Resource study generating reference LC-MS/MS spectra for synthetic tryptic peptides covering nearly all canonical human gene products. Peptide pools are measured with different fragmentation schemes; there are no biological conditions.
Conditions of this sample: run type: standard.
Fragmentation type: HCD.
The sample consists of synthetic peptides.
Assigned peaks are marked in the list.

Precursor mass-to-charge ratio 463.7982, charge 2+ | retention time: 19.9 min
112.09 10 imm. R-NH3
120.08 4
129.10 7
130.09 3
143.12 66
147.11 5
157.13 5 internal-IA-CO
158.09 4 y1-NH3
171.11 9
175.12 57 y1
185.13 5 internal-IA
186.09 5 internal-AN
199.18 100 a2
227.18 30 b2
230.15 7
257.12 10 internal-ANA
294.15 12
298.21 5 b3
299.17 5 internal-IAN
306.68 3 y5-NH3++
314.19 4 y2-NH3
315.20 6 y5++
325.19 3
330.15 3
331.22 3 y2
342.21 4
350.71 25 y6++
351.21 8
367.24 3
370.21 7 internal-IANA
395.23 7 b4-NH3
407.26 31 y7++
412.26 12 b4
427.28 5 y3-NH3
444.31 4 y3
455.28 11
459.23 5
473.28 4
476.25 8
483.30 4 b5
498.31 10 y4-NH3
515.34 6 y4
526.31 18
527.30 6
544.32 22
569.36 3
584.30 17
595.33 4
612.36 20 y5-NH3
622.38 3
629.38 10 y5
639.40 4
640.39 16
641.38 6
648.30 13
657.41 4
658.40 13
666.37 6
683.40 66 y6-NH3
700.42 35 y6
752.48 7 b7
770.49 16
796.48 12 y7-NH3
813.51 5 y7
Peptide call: LIANAIRR, high
Modifications: none; Chemical formula: C40H75N15O10; Theoretical neutral mass: 925.5821 Da; Error: -0.3 ppm; Intensity explained: 62%; Precursor neutral mass: 925.582 Da